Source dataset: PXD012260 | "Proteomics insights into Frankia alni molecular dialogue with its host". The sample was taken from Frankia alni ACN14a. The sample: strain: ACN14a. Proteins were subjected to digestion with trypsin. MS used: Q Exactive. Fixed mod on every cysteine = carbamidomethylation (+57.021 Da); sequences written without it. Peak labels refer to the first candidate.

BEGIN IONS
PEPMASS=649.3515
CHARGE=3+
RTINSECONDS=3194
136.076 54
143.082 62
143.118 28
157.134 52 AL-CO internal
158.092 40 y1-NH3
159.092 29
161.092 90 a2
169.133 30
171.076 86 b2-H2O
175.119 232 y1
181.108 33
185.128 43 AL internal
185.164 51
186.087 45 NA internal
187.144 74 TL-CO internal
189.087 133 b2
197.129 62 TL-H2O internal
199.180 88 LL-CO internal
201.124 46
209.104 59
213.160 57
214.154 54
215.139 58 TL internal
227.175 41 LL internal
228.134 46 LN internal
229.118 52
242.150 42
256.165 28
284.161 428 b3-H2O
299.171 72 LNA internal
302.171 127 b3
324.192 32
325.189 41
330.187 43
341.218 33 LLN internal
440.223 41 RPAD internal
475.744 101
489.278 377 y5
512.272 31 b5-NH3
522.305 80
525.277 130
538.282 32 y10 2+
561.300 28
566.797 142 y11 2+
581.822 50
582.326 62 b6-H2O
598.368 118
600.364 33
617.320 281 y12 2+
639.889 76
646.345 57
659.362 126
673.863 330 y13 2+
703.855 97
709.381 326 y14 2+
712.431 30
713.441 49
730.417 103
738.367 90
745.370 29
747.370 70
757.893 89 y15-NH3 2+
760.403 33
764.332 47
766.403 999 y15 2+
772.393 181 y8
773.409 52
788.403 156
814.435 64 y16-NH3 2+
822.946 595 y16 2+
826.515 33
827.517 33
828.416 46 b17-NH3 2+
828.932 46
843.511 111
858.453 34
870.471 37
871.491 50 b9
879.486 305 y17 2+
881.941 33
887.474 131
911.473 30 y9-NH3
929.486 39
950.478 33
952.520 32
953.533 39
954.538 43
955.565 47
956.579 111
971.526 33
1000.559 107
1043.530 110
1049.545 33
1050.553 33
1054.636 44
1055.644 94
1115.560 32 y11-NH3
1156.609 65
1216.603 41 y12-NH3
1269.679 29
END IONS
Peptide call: STLLNALTGFRPADSGAVR
Estimated confidence: very high, 99%
Error: -2.8 ppm
Explained intensity: 61%
Backbone bonds with an ion: 11 of 18
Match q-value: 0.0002
Observed mass: 1945.033 Da
Residues whose order the peaks leave open: S1-T2, F10-R11, P12-D14, S15-V18